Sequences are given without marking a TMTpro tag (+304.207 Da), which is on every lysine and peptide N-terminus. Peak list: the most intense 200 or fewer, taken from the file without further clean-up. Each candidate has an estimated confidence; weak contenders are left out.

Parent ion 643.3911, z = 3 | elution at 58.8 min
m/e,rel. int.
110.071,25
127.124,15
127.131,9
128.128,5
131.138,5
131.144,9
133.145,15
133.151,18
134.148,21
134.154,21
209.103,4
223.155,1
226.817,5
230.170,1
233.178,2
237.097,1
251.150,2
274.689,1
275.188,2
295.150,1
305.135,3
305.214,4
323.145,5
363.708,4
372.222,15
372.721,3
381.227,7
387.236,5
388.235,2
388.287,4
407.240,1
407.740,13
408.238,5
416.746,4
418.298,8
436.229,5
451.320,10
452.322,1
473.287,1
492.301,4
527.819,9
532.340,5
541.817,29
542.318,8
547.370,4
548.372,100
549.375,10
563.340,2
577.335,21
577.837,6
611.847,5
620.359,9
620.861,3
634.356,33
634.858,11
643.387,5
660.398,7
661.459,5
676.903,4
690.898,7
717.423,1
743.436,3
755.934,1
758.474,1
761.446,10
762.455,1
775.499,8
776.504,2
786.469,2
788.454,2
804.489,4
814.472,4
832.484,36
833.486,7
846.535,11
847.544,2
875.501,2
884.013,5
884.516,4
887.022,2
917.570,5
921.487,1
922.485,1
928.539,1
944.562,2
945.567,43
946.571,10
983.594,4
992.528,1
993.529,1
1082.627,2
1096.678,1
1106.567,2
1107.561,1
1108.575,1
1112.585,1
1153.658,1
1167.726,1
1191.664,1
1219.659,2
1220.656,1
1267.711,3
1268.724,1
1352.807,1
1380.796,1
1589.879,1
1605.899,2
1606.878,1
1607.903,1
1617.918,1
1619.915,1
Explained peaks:
* 451.320 = y1
* 548.372 = y2
* 274.689 = y2++
* 661.459 = y3
* 775.499 = y4
* 846.535 = y5
* 983.594 = y6
* 492.301 = y6++
* 1096.678 = y7
* 1167.726 = y8
* 755.934 = y11++
* 418.298 = b1
* 532.340 = b2
* 660.398 = b3
* 761.446 = b4
* 832.484 = b5
* 945.567 = b6
* 1082.627 = b7
* 541.817 = b7++
* 1153.658 = b8
* 577.335 = b8++
* 1267.711 = b9
* 634.356 = b9++
* 1380.796 = b10
* 690.898 = b10++
* 758.474 = y4-NH3
* 743.436 = b4-H2O
* 814.472 = b5-H2O
* 928.539 = b6-NH3
* 804.489 = a5
* 917.570 = a6
* 643.387 = p+++
* 209.103 = int. HA
* 223.155 = int. LH-CO
* 251.150 = int. LH
* 323.145 = int. HAN
* 436.229 = int. LHAN
* 110.071 = imm(H)
* 305.214 = tag ion
* 127.124 = reporter ion
* 127.131 = reporter ion
* 128.128 = reporter ion
* 131.138 = reporter ion
* 131.144 = reporter ion
* 133.145 = reporter ion
* 133.151 = reporter ion
* 134.148 = reporter ion
* 134.154 = reporter ion
* 452.322 = y1 iso1
* 542.318 = b7++ iso1
* 549.375 = y2 iso1
* 577.837 = b8++ iso1
* 634.858 = b9++ iso1
* 762.455 = b4 iso1
* 776.504 = y4 iso1
* 833.486 = b5 iso1
* 847.544 = y5 iso1
* 946.571 = b6 iso1
* 1268.724 = b9 iso1
Best hit: INQTALHANIPK (confidence 99%)
Modifications: only the fixed ones | Chemical formula: C74[13C]14H148N20[15N]4O23 | Monoisotopic mass: 1927.1500 Da | Precursor error: +0.7 ppm | Intensity explained: 79% | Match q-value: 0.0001 | Species: Bdellovibrio bacteriovorus | Neutral mass: 1927.151 Da | Order taken from the database: none

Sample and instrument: The sample analysed here came from Bdellovibrio bacteriovorus HD100. Recorded for this sample: strain: HD100 and K-12 MG1655; material: cell pellet; genotype: wild type; medium: Ca/HEPES buffer. Enzyme used for proteolysis: trypsin. Measurements were performed with Orbitrap Fusion Lumos as the instrument.